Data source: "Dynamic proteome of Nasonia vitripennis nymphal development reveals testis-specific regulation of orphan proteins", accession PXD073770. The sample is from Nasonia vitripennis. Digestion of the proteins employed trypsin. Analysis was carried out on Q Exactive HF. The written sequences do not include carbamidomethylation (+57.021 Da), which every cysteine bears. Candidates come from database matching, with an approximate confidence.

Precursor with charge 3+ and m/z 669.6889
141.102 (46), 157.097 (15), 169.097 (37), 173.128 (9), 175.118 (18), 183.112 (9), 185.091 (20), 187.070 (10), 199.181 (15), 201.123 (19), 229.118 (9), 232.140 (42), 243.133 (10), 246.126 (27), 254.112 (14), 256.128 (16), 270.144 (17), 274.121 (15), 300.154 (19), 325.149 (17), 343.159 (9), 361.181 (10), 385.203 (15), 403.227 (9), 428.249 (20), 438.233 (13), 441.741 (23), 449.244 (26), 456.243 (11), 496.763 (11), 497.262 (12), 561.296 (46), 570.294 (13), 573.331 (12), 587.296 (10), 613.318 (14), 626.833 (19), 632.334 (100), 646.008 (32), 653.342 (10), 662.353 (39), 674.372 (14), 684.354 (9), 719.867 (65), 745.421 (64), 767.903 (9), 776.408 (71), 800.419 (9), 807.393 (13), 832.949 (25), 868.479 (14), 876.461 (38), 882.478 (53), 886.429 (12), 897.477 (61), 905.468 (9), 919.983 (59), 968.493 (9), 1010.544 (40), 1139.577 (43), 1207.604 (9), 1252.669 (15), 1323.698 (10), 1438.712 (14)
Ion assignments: a2 141.102; internal PS-CO 157.097; b2 169.097; internal SL-CO 173.128; y1 175.118; internal SL-H2O 183.112; internal PS 185.091; internal DA 187.070; internal SL 201.123; internal LD 229.118; y2 232.140; internal LE 243.133; b3 256.128; internal LDA 300.154; b4-H2O 325.149; b4 343.159; y3 361.181; a5 428.249; b5-H2O 438.233; y8²⁺ 441.741; b5 456.243; y9-H2O²⁺ 496.763; y9-NH3²⁺ 497.262; y5 561.296; y10²⁺ 570.294; internal PSSLLD 613.318; y11²⁺ 626.833; y6 632.334; y18³⁺ 646.008; y12-H2O²⁺ 653.342; y12²⁺ 662.353; b7 684.354; y13²⁺ 719.867; y7 745.421; y14-NH3²⁺ 767.903; y14²⁺ 776.408; y15²⁺ 832.949; b9 868.479; y16²⁺ 876.461; y8 882.478; y17²⁺ 919.983; y9 1010.544; y10 1139.577; y11 1252.669; y12 1323.698; y13 1438.712
Top candidate: APSSLLDALEQHLASLEGR
ID confidence: very strong
Mods: none; Molecular formula: C86H143N25O30; Explained intensity: 80%; Bond coverage: 17 of 18; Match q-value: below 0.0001; Order taken from the database: S15-L16